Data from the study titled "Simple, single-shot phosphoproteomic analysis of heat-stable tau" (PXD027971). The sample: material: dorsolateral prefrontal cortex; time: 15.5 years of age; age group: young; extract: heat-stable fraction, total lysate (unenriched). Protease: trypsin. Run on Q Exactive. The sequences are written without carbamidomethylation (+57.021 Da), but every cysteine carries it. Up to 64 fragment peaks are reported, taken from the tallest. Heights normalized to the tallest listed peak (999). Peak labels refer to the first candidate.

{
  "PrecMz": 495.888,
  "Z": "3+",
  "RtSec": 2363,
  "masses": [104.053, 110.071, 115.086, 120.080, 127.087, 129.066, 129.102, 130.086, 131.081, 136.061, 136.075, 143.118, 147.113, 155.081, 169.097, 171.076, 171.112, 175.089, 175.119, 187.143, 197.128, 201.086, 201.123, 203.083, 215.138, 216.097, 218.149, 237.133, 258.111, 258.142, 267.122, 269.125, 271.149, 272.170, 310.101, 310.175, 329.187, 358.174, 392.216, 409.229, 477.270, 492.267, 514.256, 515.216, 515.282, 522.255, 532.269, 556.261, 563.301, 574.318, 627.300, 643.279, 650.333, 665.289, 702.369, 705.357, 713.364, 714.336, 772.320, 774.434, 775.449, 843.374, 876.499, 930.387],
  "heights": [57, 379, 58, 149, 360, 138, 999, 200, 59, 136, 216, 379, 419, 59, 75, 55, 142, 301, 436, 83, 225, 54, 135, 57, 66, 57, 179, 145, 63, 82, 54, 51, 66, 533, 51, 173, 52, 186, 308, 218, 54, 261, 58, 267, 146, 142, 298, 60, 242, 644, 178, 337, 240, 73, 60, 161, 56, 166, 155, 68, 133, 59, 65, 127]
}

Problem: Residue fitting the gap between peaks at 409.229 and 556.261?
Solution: The gap amounts to 147.032; the matching residue is methionine (M) with oxidation at residue mass 147.035.

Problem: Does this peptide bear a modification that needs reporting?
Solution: Yes. Present: oxidation on M9.

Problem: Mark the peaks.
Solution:
175.119,y1+ +R
272.170,y2+ +P
409.229,y3+ +H
556.261,y4+ +M(+15.99)
627.300,y5+ +A
714.336,y6+ +S
843.374,y7+ +E
271.149,b2+ +NR
515.216,b4+ +DE
258.111,b4++
643.279,b5+ +Q
772.320,b6+ +E
930.387,b8+ +SA
492.267,y4-CH4SO+
563.301,y5-CH4SO+
650.333,y6-CH4SO+
104.053,M immonium
110.071,H immonium

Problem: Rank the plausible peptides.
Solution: NRDEQESAM(+15.99)HPR [99%]

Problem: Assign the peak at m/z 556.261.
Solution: The identity of the m/z 556.261 peak is y4+: the last 4 residues (MHPR), charge 1+.

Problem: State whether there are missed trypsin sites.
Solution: 1, on the C-terminal side of R2.